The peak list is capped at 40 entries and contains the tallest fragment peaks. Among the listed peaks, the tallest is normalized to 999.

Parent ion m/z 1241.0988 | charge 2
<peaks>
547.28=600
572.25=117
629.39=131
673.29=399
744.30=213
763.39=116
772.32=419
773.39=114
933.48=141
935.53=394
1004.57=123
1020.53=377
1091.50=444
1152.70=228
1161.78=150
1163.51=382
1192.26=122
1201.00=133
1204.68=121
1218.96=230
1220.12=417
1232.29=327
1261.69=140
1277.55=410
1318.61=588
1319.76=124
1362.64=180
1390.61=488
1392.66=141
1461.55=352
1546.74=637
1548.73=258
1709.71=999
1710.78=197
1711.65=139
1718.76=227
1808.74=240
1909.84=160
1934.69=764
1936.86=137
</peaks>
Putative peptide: (tmt)-NC(nem)TVYC(nem)GGIASGLTDQLMR - 99%
Mods: a TMT 6/10/11-plex tag on the N-terminus, N-ethylmaleimide on C2 and N-ethylmaleimide on C6
Molecular formula: C102[13C]4H170N27[15N]O34S3
Cleavages seen: 12 of 18
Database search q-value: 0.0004
Protein match: Nucleolysin TIAR (Tial1, P70318)
Location: 221-239
Taxon: Mus musculus
Precursor neutral mass: 2480.183 Da
Peak annotations:
y4: 547.28
b2: 572.25
b3: 673.29
a4: 744.30
y6: 763.39
b4: 772.32
b4 M+1: 773.39
y8: 933.48
b5: 935.53
y9: 1020.53
y10: 1091.50
b6: 1163.51
y11: 1204.68
precursor-H2O++: 1232.29
y12: 1261.69
b8: 1277.55
y13: 1318.61
y13 M+1: 1319.76
a9: 1362.64
b9: 1390.61
b10: 1461.55
y14: 1546.74
b11: 1548.73
y15: 1709.71
y15 M+1: 1710.78
b13: 1718.76
y16: 1808.74
y17: 1909.84

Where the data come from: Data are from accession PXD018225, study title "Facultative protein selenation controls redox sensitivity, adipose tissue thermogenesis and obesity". Source organism: Mus musculus. Proteolysis was carried out with trypsin. Instrument used: LTQ Orbitrap Velos. Fragmentation used: CID. MS2 resolution: low (0.5 m/z tolerance).